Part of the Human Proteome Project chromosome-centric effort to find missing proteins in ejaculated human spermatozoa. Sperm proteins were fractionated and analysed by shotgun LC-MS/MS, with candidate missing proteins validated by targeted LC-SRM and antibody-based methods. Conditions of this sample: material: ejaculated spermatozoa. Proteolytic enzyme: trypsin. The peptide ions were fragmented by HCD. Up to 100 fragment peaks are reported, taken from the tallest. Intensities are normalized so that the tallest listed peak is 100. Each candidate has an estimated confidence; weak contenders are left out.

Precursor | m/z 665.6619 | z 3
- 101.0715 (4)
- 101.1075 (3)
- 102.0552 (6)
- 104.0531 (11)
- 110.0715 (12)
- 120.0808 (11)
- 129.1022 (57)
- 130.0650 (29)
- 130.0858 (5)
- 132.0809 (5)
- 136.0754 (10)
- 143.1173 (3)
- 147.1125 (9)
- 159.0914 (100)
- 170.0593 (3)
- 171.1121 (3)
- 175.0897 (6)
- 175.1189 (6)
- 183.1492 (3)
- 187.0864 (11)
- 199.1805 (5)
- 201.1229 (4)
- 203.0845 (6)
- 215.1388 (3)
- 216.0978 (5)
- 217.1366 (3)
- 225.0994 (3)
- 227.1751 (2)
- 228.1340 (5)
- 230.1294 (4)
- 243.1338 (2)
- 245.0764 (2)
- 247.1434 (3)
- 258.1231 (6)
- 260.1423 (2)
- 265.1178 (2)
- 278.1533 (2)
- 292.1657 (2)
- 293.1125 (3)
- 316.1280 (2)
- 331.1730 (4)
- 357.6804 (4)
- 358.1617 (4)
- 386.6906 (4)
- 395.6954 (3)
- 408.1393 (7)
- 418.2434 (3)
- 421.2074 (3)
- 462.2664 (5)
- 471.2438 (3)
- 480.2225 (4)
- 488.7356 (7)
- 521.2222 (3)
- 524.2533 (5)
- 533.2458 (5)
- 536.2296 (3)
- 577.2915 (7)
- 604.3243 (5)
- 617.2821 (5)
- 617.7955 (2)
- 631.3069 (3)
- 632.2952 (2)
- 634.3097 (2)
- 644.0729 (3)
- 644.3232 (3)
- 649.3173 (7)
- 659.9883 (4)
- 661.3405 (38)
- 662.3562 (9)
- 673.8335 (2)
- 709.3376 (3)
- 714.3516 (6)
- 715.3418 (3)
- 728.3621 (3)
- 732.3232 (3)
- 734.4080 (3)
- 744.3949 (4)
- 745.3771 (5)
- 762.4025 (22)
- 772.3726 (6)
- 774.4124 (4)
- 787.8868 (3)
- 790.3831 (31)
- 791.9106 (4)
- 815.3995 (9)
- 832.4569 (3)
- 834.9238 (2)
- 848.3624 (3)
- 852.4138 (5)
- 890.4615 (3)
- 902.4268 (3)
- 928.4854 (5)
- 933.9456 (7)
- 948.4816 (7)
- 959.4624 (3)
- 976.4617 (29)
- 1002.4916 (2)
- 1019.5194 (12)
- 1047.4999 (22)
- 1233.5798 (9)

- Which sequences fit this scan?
  KYEDLLWAWEGWRDK
Conf.: near certain, 99%
Competing matches: none in contention

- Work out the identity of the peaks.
  147.1125 (y1); 418.2434 (y3); 604.3243 (y4); 661.3405 (y5); 331.1730 (y5(2+)); 790.3831 (y6); 395.6954 (y6(2+)); 976.4617 (y7); 488.7356 (y7(2+)); 1047.4999 (y8); 524.2533 (y8(2+)); 1233.5798 (y9); 673.8335 (y10(2+)); 787.8868 (y12(2+)); 852.4138 (y13(2+)); 933.9456 (y14(2+)); 292.1657 (b2); 421.2074 (b3); 536.2296 (b4); 649.3173 (b5); 762.4025 (b6); 948.4816 (b7); 1019.5194 (b8); 129.1022 (y1-H2O); 130.0858 (y1-NH3); 772.3726 (y6-H2O); 386.6906 (y6-H2O(2+)); 480.2225 (y7-NH3(2+)); 631.3069 (b5-H2O); 632.2952 (b5-NH3); 744.3949 (b6-H2O); 745.3771 (b6-NH3); 1002.4916 (b8-NH3); 101.1075 (a1); 734.4080 (a6); 659.9883 (precursor-NH3(3+)); 199.1805 (int. LL-CO); 227.1751 (int. LL); 230.1294 (int. WA-CO); 245.0764 (int. ED); 258.1231 (int. WA); 265.1178 (int. YE-CO); 293.1125 (int. YE); 316.1280 (int. WE); 358.1617 (int. EDL); 408.1393 (int. YED); 471.2438 (int. EDLL); 521.2222 (int. YEDL); 102.0552 (imm(E)); 136.0754 (imm(Y)); 159.0914 (imm(W))